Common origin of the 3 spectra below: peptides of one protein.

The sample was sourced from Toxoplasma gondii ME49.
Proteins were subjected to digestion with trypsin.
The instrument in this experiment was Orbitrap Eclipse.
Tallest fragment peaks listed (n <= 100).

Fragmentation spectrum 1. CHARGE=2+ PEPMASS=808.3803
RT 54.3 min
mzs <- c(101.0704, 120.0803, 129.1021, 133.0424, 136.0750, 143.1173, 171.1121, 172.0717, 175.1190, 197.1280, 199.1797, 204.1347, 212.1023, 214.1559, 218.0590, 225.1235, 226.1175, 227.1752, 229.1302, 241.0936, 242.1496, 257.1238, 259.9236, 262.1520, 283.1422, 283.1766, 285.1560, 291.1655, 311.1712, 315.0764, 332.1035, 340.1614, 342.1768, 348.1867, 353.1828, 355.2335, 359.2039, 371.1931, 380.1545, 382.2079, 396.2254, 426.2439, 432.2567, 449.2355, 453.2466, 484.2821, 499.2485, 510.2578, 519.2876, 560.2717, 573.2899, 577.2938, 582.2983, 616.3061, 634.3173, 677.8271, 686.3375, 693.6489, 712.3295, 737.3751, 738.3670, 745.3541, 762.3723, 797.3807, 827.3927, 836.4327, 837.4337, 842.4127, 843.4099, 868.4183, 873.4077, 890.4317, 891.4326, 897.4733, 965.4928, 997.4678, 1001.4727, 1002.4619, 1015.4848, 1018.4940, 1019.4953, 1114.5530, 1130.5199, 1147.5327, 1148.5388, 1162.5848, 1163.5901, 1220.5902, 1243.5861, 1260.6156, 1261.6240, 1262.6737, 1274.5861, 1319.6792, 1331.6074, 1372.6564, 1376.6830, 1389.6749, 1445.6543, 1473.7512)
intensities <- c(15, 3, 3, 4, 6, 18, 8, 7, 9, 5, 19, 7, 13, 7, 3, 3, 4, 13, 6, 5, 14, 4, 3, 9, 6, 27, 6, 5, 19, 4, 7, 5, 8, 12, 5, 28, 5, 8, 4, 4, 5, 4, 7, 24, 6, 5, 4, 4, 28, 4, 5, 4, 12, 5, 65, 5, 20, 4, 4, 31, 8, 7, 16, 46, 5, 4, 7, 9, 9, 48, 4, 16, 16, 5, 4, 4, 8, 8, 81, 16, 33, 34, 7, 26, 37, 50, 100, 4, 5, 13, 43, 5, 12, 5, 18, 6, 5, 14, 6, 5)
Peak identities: 101.0704 imm. Q; 120.0803 imm. F; 129.1021 y1-H2O; 133.0424 imm. C(cam); 136.0750 imm. Y; 143.1173 a2; 171.1121 b2; 204.1347 y2; 285.1560 b3; 291.1655 y3; 332.1035 int(NGC(cam)); 342.1768 b4; 348.1867 y4; 449.2355 y5; 560.2717 y6-NH3; 577.2938 y6; 616.3061 y7-H2O; 634.3173 y7; 797.3807 y8; 868.4183 y9; 997.4678 y10-H2O; 1015.4848 y10; 1114.5530 y11; 1274.5861 y12; 1331.6074 y13; 1445.6543 y14
Best candidate: GINGC(cam)VFAYGQTGSGK
Probability correct: 0.99

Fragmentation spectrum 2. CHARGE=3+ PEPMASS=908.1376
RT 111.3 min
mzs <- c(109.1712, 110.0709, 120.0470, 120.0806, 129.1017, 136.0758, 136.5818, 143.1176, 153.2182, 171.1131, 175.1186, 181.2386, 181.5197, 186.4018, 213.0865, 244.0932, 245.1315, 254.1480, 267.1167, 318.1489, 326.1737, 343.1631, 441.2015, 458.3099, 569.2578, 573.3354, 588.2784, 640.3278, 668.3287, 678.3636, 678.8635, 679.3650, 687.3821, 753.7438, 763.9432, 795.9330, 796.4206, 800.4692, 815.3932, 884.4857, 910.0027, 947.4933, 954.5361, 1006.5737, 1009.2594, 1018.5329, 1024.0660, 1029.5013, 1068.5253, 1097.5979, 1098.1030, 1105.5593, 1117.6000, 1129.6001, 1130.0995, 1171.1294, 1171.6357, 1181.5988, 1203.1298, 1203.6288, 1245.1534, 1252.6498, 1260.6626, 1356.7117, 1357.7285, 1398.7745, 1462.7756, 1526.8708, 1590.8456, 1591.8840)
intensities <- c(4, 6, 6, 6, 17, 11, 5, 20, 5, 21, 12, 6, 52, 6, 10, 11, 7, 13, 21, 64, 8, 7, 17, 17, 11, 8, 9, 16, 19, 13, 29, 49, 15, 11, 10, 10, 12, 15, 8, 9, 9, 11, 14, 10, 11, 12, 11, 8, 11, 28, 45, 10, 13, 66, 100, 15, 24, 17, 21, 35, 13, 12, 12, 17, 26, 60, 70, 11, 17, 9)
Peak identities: 120.0806 imm. F; 136.0758 imm. Y; 143.1176 a2; 171.1131 b2; 175.1186 y1; 254.1480 b3-CH4SO; 318.1489 b3; 326.1737 int(PDI); 343.1631 int(DQV); 441.2015 int(PDID); 458.3099 y4; 569.2578 int(PDIDQ); 573.3354 y5; 668.3287 int(PDIDQV); 687.3821 y6; 763.9432 y14-CH4SO(2+); 795.9330 y14(2+); 800.4692 y7; 947.4933 y8; 954.5361 y9-CH4SO; 1018.5329 y9; 1097.5979 y20-CH4SO(2+); 1098.1030 y20-CH4SO(2+) isotope; 1117.6000 y10-CH4SO; 1129.6001 y20(2+); 1130.0995 y20(2+) isotope; 1171.1294 y21-CH4SO(2+); 1171.6357 y21-CH4SO(2+) isotope; 1181.5988 y10; 1203.1298 y21(2+); 1203.6288 y21(2+) isotope; 1252.6498 y11; 1398.7745 y13-CH4SO; 1462.7756 y13; 1526.8708 y14-CH4SO; 1590.8456 y14
Best candidate: GLM(ox)FPDIDQVKPLAYAM(ox)LNDVLAR
Probability correct: 0.99

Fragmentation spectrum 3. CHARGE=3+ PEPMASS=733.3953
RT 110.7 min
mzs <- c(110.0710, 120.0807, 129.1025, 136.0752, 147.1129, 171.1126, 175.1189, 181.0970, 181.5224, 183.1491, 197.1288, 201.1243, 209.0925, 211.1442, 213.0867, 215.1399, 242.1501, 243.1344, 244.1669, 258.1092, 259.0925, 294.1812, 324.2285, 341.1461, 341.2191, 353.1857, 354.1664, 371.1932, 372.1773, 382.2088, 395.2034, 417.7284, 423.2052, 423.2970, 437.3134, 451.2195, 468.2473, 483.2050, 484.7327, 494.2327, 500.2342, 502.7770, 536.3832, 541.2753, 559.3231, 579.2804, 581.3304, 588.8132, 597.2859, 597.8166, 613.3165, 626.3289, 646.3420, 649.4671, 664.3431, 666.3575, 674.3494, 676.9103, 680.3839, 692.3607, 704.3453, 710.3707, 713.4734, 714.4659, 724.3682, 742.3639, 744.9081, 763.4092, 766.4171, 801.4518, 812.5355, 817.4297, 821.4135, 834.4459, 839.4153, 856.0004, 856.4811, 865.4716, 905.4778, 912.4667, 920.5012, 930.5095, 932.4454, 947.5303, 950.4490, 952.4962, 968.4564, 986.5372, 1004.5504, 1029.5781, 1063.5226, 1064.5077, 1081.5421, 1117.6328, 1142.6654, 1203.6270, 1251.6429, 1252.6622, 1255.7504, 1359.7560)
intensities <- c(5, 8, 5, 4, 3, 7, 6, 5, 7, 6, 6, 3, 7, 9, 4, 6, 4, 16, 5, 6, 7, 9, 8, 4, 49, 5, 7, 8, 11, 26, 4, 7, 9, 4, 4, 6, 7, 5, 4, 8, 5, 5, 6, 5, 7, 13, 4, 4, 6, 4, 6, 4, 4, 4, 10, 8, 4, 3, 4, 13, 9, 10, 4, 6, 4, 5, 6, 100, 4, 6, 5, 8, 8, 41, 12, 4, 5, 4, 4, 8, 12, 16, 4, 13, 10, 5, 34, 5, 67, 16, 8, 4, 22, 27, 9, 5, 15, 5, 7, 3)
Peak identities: 110.0710 imm. H; 129.1025 y1-H2O; 147.1129 y1; 171.1126 y3(2+); 183.1491 int(PL-CO); 209.0925 b2-H2O; 211.1442 int(PL); 215.1399 int(LE-CO); 242.1501 int(QI); 243.1344 int(LE); 244.1669 y2; 258.1092 int(EQ); 259.0925 int(EE); 341.2191 y3; 354.1664 int(IEE-H2O); 371.1932 int(LEQ); 372.1773 int(IEE); 382.2088 y7(2+); 417.7284 y8(2+); 451.2195 b4-H2O; 468.2473 int(PLEQ); 500.2342 int(EQIE); 502.7770 y10(2+); 559.3231 y11(2+); 579.2804 b5-H2O; 581.3304 int(PLEQI); 597.2859 b5; 666.3575 y6; 680.3839 y13(2+); 692.3607 b6-H2O; 710.3707 b6; 744.9081 y14(2+); 763.4092 y7; 801.4518 y15(2+); 817.4297 y8-NH3; 821.4135 b7-H2O; 834.4459 y8; 839.4153 b7; 856.4811 y16-H2O(2+); 865.4716 y16(2+); 930.5095 y9-NH3; 947.5303 y9; 950.4490 b8-H2O; 968.4564 b8; 986.5372 y18(2+); 1004.5504 y10; 1063.5226 b9-H2O; 1064.5077 b9-NH3; 1081.5421 b9; 1117.6328 y11; 1251.6429 b11; 1359.7560 y13
Best candidate: EPLEQIEEILGLAPSTHPPK
Probability correct: 0.99

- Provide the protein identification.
  Kinesin heavy chain, putative (TGME49_273560, A0A125YU28).